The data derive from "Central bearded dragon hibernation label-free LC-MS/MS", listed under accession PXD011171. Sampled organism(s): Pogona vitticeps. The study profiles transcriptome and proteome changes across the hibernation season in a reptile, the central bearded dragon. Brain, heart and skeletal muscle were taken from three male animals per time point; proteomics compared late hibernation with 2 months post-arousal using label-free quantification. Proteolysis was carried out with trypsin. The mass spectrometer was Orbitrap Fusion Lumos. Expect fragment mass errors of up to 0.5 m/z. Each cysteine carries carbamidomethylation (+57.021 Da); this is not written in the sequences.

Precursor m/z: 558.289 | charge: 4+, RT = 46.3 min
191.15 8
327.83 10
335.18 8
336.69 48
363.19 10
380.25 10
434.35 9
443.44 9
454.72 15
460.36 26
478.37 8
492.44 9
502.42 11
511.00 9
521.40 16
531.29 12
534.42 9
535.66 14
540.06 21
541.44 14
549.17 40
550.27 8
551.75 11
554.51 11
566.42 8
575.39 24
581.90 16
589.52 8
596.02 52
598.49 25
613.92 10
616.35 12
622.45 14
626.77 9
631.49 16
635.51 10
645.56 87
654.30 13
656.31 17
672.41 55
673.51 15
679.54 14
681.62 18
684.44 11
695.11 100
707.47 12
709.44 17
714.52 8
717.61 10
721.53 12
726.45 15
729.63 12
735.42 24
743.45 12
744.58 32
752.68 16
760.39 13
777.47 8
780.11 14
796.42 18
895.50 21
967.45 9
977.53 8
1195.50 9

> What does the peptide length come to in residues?
22 amino acid residues.

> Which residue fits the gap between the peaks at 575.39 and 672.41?
gap=97.02; residue=proline (P); residue mass=97.05

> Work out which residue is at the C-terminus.
Arginine, i.e. R.

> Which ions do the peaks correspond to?
336.69 -> y6++ | 460.36 -> y4 | 541.44 -> b5 | 575.39 -> y5 | 596.02 -> b12++ | 645.56 -> b13++ | 672.41 -> y6 | 673.51 -> y6 13C | 695.11 -> b14++ | 726.45 -> y7-NH3 or a8 | 743.45 -> y7 | 744.58 -> b15++ | 780.11 -> b16++

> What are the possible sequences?
AGFHQAAAEHGLVVVAPDTSPR
Confidence: 99%
Other possibilities: -

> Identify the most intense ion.
At m/z 695.11 the ion is b14++, which denotes the first 14 residues (AGFHQAAAEHGLVV), charge 2+.

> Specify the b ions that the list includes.
b5, b12, b13, b14, b15 and b16.